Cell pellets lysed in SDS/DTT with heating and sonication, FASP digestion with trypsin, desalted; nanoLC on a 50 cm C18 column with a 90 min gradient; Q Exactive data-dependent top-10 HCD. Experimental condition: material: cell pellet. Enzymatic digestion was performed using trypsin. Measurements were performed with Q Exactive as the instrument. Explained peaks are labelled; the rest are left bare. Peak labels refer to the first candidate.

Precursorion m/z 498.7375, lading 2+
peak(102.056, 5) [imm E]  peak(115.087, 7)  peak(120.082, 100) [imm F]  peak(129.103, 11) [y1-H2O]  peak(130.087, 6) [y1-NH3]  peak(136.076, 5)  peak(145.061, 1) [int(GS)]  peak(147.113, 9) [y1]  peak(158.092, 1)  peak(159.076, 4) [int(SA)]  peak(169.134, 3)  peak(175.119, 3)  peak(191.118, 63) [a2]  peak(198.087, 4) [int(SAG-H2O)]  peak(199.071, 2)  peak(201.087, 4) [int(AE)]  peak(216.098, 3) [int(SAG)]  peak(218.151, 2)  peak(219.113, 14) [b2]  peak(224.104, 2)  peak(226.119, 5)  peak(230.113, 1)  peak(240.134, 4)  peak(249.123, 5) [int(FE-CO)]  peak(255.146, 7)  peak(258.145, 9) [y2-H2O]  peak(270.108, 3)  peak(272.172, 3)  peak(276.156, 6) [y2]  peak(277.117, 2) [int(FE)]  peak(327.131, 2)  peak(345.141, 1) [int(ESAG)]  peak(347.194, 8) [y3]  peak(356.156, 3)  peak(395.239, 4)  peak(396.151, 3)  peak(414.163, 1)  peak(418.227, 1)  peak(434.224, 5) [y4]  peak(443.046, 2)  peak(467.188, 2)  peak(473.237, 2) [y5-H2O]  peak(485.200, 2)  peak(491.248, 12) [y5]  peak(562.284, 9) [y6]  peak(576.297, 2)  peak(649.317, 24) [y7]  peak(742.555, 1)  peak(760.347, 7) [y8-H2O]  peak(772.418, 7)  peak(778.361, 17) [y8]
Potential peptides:
1. AFESAGSAEK, 0.99
Modifications: none
Theoretical neutral mass: 995.4560 Da
Intensity explained: 81%
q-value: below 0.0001
Order taken from the database: A1-F2